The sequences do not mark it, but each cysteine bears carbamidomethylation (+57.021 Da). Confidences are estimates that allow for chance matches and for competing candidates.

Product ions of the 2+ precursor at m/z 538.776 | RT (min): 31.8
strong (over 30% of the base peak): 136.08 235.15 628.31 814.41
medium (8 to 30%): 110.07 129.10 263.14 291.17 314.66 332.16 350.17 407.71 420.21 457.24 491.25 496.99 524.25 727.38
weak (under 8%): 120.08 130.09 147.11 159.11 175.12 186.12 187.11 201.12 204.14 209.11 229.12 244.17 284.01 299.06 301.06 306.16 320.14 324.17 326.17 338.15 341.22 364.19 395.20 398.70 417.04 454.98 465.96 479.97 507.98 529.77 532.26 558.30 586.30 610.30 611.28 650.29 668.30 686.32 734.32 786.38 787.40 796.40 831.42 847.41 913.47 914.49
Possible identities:
- YVSVHAESGK	near certain
Mods: none | Matched intensity: 82% | Stretches of unproven order: none
Annotated peaks: 110.07 -> immonium H; 129.10 -> y1-H2O; 130.09 -> y1-NH3; 136.08 -> immonium Y; 147.11 -> y1; 186.12 -> y2-H2O; 187.11 -> y2-NH3; 204.14 -> y2; 209.11 -> int HA; 235.15 -> a2; 263.14 -> b2; 291.17 -> y3; 314.66 -> y6²⁺; 320.14 -> int HAE-H2O; 324.17 -> int SVH; 332.16 -> b3-H2O; 338.15 -> int HAE; 350.17 -> b3; 364.19 -> y7²⁺; 395.20 -> int SVHA; 398.70 -> y8-H2O²⁺; 407.71 -> y8²⁺; 420.21 -> y4; 457.24 -> y9²⁺; 491.25 -> y5; 529.77 -> precursor-H2O²⁺; 586.30 -> b5; 610.30 -> y6-H2O; 611.28 -> y6-NH3; 628.31 -> y6; 727.38 -> y7; 786.38 -> b7; 796.40 -> y8-H2O; 814.41 -> y8; 913.47 -> y9

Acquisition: The sample analysed here came from Homo sapiens. The fragments were produced by HCD.